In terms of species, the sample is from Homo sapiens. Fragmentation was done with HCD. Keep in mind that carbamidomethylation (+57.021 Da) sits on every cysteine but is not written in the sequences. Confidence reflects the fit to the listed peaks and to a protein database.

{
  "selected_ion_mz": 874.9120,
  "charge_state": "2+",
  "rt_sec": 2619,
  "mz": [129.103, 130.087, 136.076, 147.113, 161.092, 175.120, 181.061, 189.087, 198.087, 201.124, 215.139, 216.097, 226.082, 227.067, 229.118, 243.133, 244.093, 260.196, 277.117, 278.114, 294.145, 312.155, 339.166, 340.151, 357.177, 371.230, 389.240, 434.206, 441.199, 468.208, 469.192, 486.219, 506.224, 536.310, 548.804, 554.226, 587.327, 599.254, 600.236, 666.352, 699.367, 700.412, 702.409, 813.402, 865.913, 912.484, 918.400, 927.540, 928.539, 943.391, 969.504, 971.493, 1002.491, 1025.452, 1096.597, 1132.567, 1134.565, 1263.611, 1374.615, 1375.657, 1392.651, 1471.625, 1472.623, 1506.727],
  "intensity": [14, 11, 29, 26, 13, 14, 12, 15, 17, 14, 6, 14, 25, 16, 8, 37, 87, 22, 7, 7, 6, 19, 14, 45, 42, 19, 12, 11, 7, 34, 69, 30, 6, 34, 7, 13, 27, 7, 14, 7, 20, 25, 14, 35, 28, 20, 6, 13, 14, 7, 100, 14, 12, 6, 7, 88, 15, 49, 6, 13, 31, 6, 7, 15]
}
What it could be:
- QDLEMYGVNYFEIK 99%
Molecular formula: C80H117N17O25S; Mass error: -1.9 ppm; Cleavages seen: 11 of 13; Source protein: Radixin (RDX, P35241); Organism: Homo sapiens; Precursor neutral mass: 1747.809 Da
Annotated peaks: {"969.504": "y8", "1132.567": "y9", "244.093": "b2", "469.192": "b4-17", "1263.611": "y10", "340.151": "b3-17", "357.177": "b3", "243.133": "internal LE", "468.208": "b4-18", "536.310": "y4", "1392.651": "y11", "486.219": "b4", "136.076": "immonium Y", "865.913": "parent-18^2+", "147.113": "y1", "226.082": "b2-18", "260.196": "y2", "912.484": "y7", "699.367": "y5", "371.230": "y3-18", "227.067": "b2-17", "201.124": "internal DL-28", "216.097": "a2", "600.236": "b5-17", "339.166": "b3-18", "129.103": "y1-18", "554.226": "internal NYFE", "389.240": "y3", "130.087": "y1-17", "434.206": "internal YGVN", "229.118": "internal DL", "599.254": "b5-18", "277.117": "internal FE", "278.114": "internal NY", "1472.623": "b12-18 isotope", "1471.625": "b12-18", "918.400": "b8-18", "215.139": "internal LE-28"}